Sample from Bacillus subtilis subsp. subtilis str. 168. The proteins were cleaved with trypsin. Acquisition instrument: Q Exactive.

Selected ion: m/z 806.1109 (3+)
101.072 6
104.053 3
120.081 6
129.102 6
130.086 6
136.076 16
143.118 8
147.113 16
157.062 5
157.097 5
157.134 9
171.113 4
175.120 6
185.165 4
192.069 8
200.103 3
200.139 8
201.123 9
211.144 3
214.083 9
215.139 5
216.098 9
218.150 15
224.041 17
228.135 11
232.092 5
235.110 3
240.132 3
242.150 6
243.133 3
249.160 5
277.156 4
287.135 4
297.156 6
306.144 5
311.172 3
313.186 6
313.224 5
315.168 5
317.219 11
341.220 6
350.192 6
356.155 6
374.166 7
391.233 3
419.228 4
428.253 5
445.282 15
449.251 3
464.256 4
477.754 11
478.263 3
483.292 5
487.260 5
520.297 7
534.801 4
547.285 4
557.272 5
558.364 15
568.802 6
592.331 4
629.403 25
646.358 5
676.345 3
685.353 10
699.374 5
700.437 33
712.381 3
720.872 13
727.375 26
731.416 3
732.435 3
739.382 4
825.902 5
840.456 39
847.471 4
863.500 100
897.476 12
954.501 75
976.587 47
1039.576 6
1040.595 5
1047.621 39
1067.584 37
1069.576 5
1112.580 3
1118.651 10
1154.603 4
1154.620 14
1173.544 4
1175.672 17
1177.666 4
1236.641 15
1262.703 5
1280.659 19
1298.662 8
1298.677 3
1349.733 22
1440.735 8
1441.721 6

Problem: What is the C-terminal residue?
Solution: Residue: lysine (K).

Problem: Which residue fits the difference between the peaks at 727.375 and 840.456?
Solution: Delta = 113.081; match: leucine or isoleucine (L/I) (residue mass 113.084).

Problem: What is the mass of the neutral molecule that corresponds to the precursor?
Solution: 2415.311 Da [(m/z − 1.00728) × 3].

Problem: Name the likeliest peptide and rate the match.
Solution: {"AAREEGILGGISSGAAIYAALQVAK": "99%"}

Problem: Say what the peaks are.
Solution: 863.50 y8; 954.50 b10; 976.59 y9; 1047.62 y10; 840.46 b8; 1067.58 b11; 700.44 y7; 727.38 b7; 629.40 y6; 1349.73 y14; 1280.66 b14-H2O; 1175.67 y12; 147.11 y1; 136.08 imm. Y; 558.36 y5; 218.15 y2; 445.28 y4; 1154.62 b12; 720.87 b16++; 897.48 b9; 228.14 int QV; 477.75 b10++; 317.22 y3; 1118.65 y11; 685.35 b15++; 214.08 int SSG-H2O; 216.10 int SGA; 201.12 y2-NH3; 1440.74 b16; 200.14 y2-H2O; 143.12 int GI-CO; 130.09 y1-NH3; 101.07 imm. Q; 313.19 int ALQ; 129.10 y1-H2O; 242.15 int LQ; 568.80 b12-H2O++; 341.22 int LQV; 306.14 int YAA; 699.37 a7; 1262.70 y13; 557.27 b5; 315.17 int GGIS; 249.16 int IY-CO; 428.25 y4-NH3; 232.09 int SSG; 419.23 int AAIY; 171.11 int GI; 287.14 int SGAA; 277.16 int IY; 676.35 b15-H2O++; 200.10 int GAA; 235.11 int YA; 449.25 b9++; 1298.68 b14

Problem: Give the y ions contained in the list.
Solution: y1, y2, y3, y4, y5, y6, y7, y8, y9, y10, y11, y12, y13 and y14.

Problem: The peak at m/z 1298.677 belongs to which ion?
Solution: You are looking at b14 at m/z 1298.677, which corresponds to the first 14 residues (AAREEGILGGISSG), charge 1+.

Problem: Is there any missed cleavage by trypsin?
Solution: Missed cleavage count: 1; located after R3.

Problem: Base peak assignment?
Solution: The peak at m/z 863.500 belongs to y8, i.e. the last 8 residues (YAALQVAK), charge 1+.